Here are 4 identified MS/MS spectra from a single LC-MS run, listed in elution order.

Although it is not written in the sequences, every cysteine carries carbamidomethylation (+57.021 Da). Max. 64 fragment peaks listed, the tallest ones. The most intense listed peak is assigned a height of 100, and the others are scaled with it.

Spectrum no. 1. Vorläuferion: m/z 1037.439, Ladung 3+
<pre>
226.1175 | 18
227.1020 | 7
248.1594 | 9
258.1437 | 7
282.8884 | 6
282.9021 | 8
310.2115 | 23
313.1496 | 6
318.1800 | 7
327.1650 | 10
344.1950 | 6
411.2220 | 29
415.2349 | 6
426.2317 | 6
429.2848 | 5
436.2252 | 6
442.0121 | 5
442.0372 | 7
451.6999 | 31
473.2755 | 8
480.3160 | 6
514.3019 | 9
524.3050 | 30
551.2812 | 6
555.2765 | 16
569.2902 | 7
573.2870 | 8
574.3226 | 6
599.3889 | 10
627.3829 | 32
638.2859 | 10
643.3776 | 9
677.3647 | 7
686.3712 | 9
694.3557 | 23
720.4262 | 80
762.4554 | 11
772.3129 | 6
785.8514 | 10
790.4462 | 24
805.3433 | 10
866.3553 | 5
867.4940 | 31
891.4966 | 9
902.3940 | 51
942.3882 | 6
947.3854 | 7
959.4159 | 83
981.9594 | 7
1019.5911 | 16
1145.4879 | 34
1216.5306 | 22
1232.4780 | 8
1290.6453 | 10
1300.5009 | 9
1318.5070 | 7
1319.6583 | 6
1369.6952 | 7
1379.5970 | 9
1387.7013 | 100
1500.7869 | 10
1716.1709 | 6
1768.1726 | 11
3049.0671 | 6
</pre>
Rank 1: GLSCESCHTAQSPQWYAWGPPNMQCR picked at isotope +2 (highly likely, 90%)
Elemental formula: C131H190N40O41S4; Share of listed intensity explained: 28%
Fragment assignments:
959.4159 → y8
902.3940 → y7
1145.4879 → y9
451.6999 → y7²⁺
1216.5306 → y10
805.3433 → y6
1300.5009 → b12-H2O
1379.5970 → y11
258.1437 → b3
1318.5070 → b12
772.3129 → b14²⁺
313.1496 → int QSP
942.3882 → y8-NH3

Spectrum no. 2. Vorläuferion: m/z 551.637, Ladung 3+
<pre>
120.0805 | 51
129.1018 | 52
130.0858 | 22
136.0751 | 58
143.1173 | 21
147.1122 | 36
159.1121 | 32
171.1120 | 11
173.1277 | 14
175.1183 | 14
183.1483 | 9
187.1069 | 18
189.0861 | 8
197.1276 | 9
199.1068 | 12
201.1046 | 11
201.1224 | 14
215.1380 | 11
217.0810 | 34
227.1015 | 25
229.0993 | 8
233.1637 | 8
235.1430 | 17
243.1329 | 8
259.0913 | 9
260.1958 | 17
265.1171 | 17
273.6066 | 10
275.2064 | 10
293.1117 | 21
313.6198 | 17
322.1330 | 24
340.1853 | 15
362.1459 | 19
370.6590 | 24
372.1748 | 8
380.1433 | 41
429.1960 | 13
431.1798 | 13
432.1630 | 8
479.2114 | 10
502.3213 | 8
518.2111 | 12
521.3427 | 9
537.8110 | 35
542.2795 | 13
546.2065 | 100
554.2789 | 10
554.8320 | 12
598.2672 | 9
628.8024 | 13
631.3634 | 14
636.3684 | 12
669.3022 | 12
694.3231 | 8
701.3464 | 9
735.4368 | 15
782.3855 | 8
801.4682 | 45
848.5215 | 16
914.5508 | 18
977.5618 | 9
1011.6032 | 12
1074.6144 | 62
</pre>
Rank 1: VSEYVPEIVDFVKK picked at isotope +1 (almost certain, 99%)
Elemental formula: C78H122N16O23; Share of listed intensity explained: 42%
Fragment assignments:
1074.6144 → y9
136.0751 → immonium Y
129.1018 → y1-H2O
120.0805 → immonium F
380.1433 → int SEY
147.1122 → y1
537.8110 → y9²⁺
159.1121 → a2
130.0858 → y1-NH3
187.1069 → b2
848.5215 → y7
735.4368 → y6
340.1853 → int PEI
636.3684 → y5
554.2789 → int PEIVD
479.2114 → b4
275.2064 → y2
977.5618 → y8
701.3464 → int PEIVDF
521.3427 → y4

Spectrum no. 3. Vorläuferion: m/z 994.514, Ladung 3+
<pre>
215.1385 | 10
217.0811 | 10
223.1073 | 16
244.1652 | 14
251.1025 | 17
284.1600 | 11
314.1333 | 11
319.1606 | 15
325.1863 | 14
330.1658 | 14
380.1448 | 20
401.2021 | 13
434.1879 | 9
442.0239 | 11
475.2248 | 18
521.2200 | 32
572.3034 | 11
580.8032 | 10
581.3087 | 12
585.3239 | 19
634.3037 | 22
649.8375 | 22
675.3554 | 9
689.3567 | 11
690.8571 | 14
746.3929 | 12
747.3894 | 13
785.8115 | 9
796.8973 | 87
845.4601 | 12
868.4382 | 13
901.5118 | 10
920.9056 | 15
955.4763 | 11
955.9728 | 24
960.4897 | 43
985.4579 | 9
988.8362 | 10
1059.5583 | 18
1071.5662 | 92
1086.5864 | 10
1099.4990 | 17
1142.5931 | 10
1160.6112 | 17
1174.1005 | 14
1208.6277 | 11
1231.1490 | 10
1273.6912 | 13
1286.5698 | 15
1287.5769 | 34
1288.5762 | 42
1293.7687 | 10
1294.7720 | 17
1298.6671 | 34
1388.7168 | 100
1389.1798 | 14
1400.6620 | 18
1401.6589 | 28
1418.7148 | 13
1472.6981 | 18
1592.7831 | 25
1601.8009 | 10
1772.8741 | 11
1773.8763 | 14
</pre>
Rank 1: RVQQYAVDVTLDPDTAHPNLILSDDGK picked at isotope +1 (highly likely, 90%)
Elemental formula: C129H206N36O45; Share of listed intensity explained: 58%
Fragment assignments:
1388.7168 → b12
1071.5662 → y10
796.8973 → y15²⁺
960.4897 → b8
521.2200 → y5
1592.7831 → y15
955.9728 → b17²⁺ iso1
634.3037 → y6
1059.5583 → b9
1160.6112 → b10
319.1606 → y3
1389.1798 → b25²⁺
325.1863 → int PNL
1773.8763 → b16 iso1
1174.1005 → b21²⁺
330.1658 → int TLD
690.8571 → y13²⁺
1273.6912 → b11
747.3894 → y7
845.4601 → b7
581.3087 → b10²⁺ iso1
746.3929 → b6
955.4763 → b17²⁺
1772.8741 → b16
314.1333 → int PDT
1208.6277 → y11
1142.5931 → b10-H2O
215.1385 → int TL
580.8032 → b10²⁺
217.0811 → int DT
675.3554 → b5
434.1879 → y4

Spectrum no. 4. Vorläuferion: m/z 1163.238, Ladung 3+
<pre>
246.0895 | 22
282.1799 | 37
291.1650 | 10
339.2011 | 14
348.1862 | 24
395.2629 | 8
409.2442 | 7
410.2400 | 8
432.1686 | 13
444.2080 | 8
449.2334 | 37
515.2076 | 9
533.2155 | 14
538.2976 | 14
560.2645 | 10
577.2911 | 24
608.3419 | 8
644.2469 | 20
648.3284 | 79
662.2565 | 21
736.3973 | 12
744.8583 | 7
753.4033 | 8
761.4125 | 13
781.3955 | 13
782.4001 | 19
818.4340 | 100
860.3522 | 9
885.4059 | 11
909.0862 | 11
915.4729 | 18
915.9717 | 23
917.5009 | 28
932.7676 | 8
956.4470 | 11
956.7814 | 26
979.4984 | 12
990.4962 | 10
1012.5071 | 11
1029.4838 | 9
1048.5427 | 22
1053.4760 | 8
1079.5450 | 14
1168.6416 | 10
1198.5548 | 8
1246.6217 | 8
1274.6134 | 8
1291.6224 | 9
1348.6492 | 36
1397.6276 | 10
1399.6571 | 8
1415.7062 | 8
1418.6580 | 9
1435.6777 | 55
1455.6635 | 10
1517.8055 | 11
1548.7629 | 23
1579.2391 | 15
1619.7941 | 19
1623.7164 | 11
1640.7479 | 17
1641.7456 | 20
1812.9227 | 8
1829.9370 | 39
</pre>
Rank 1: MNWTEPTPIQAQGW(ox)PLALSGQDMVGIAQTGSGK picked at isotope +2 (highly likely, 90%) or MNWTEPTP(ox)IQAQGWPLALSGQDMVGIAQTGSGK picked at isotope +2 (less likely, 5%)
Elemental formula: C152H237N41O49S2; Share of listed intensity explained: 71%
Fragment assignments for the leading candidate:
818.4340 → y9
648.3284 → y7
1435.6777 → y15
1829.9370 → y19
449.2334 → y5
282.1799 → int PLA
1348.6492 → y14
917.5009 → y10
348.1862 → y4
577.2911 → y6
915.9717 → y19²⁺ iso1
1548.7629 → y16
246.0895 → b2
1048.5427 → y11
662.2565 → b5
644.2469 → b5-H2O
1619.7941 → y17
915.4729 → y19²⁺
339.2011 → int PIQ
533.2155 → b4
538.2976 → int PIQAQ
761.4125 → y8
432.1686 → b3
291.1650 → y3
560.2645 → y6-NH3
1291.6224 → y13
860.3522 → b7
515.2076 → b4-H2O
1418.6580 → y15-NH3
608.3419 → int PTPIQA
395.2629 → int PLAL
1053.4760 → b9-NH3
1198.5548 → b10
1812.9227 → y19-NH3
410.2400 → int PIQA
409.2442 → int PTPI

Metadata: The origin of the sample is Sparus aurata. Gilthead seabream were exposed to mild and more intense levels of different stressors (overcrowding, repeated net-handling, hypoxia) in triplicate tanks, with four fish per tank sampled. Skin mucus proteomes were profiled by shotgun proteomics to find minimally invasive stress biomarkers and stress-related pathway changes. Experimental condition: material: skin mucus; treatment: hypoxia. Proteins were cut into peptides with trypsin. These spectra were measured on Q Exactive.